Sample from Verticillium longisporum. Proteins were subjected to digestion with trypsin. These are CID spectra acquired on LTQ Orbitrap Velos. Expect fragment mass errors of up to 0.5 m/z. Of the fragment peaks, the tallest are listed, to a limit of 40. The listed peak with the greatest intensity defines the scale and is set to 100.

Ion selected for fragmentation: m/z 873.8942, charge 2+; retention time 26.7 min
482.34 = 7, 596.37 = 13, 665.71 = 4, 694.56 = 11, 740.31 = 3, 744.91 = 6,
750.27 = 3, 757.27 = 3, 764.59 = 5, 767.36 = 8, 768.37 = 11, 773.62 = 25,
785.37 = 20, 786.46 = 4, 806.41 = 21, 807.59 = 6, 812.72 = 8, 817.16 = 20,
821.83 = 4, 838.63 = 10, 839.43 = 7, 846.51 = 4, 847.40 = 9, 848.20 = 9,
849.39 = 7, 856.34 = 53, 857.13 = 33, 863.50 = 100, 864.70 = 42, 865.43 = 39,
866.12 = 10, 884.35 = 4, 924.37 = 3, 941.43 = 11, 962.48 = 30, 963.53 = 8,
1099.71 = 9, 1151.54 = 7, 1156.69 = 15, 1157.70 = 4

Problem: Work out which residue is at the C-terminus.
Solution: R, arginine.

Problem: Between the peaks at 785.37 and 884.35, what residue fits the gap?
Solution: The difference is 98.98, which corresponds to valine (V), residue mass 99.07.

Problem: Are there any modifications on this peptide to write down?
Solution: Yes. Reportable: propionamide on C6 and carbamidomethylation on C14.

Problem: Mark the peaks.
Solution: 863.50: y7 | 962.48: y8 | 773.62: y14²⁺ | 806.41: y6 | 817.16: y15²⁺ | 785.37: b8 | 1156.69: y10 | 596.37: y4 | 941.43: b10 | 694.56: y12²⁺ | 768.37: b8-NH3 | 1099.71: y9 | 963.53: y8 iso1 | 767.36: b8-H2O | 1151.54: b12 | 482.34: y3 | 807.59: y6 iso1 | 744.91: y13²⁺ | 846.51: y7-NH3 | 786.46: b8 iso1 | 884.35: b9 | 1157.70: y10 iso1 | 924.37: b10-NH3 | 757.27: a8

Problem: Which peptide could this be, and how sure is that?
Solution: NSGTGC(pam)GHVGPINC(cam)FR (0.90)

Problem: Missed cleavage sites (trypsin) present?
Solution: There are none.

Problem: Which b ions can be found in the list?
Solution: b8, b9, b10 and b12.

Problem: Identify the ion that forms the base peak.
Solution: Ion y7 is the peak at m/z 863.50: the last 7 residues (GPINCFR), charge 1+.